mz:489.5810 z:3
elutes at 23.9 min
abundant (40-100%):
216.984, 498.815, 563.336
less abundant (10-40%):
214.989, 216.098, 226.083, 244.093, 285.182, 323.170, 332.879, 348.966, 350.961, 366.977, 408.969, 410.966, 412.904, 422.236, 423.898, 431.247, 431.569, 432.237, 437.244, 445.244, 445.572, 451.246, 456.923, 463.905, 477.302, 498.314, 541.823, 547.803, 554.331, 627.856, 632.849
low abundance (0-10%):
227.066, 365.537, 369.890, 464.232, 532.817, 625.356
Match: NEEPVR(+6.02)S(+79.97)PER(+6.02)R(+6.02) 85%
Modified residues: a heavy SILAC label on R6, phosphorylation on S7, a heavy SILAC label on R10 and a heavy SILAC label on R11
Chemical formula: C37[13C]18H94N21O23P
Error: +2.6 ppm
Matched intensity: 39%
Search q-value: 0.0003
From protein: SWI/SNF complex subunit SMARCC1 (SMARCC1, Q92922)
Position in protein: 304-314
Organism: Homo sapiens
Measured neutral mass: 1465.721 Da
Peak labels: 285.182 = y4++ | 547.803 = y8++ | 365.537 = y8+++ | 244.093 = b2 | 498.815 = y8-H3PO4++ | 563.336 = y9-H3PO4++ | 627.856 = y10-H3PO4++ | 226.083 = b2-H2O | 227.066 = b2-NH3 | 216.098 = a2 | 456.923 = precursor-H3PO4+++

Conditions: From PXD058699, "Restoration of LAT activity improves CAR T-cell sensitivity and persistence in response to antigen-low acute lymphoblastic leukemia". Sample from Homo sapiens. Sample conditions: strain: Jurkat (CD22BBz CAR clone) co-incubated with NALM6; material: cells; time: 15 min co-incubation; extract: phosphopeptides (TiO2 and Fe-NTA enrichment); fraction: high pH fraction 11. Peptides were generated by digestion with trypsin. Peptides were fragmented with HCD and the spectra were recorded on Q Exactive HF-X.